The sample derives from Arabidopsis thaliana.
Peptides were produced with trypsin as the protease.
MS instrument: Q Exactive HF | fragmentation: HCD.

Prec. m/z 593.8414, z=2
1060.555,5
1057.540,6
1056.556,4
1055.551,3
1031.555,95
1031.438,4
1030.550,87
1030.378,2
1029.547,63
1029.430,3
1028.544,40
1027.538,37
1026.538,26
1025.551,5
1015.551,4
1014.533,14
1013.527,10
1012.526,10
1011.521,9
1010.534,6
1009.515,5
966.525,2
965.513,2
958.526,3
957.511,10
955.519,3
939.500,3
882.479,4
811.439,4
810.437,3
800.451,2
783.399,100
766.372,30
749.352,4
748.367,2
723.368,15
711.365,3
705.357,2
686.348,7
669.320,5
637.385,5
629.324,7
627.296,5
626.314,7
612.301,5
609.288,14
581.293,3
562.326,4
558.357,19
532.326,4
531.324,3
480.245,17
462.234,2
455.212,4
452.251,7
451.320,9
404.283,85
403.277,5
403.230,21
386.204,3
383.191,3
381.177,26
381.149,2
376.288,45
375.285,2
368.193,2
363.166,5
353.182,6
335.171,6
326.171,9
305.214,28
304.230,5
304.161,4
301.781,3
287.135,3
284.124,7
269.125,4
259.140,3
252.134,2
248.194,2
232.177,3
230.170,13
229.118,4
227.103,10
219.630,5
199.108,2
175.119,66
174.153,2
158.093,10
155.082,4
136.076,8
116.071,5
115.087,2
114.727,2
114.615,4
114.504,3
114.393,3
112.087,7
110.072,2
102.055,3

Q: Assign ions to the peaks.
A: 175.12 y(1) | 304.16 y(2) | 403.23 y(3) | 629.32 y(5) | 686.35 y(6) | 783.40 y(7) | 404.28 b(1) | 558.36 b(3) | 158.09 y(1)-NH3 | 287.14 y(2)-NH3 | 386.20 y(3)-NH3 | 612.30 y(5)-NH3 | 669.32 y(6)-NH3 | 766.37 y(7)-NH3 | 376.29 a(1) | 252.13 internal PGP | 284.12 internal GPE | 326.17 internal PEV | 381.18 internal PGPE | 383.19 internal GPEV | 455.21 internal PEVE | 480.25 internal PGPEV | 609.29 internal PGPEVE | 102.06 imm(E) | 112.09 imm(R-NH3) | 305.21 intact tag

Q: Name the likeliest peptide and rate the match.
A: [+304.2071]-VPGPEVER
Conf.: 0.98

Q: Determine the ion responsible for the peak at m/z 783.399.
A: m/z 783.399 corresponds to y(7), i.e. the last 7 residues (PGPEVER), charge 1+.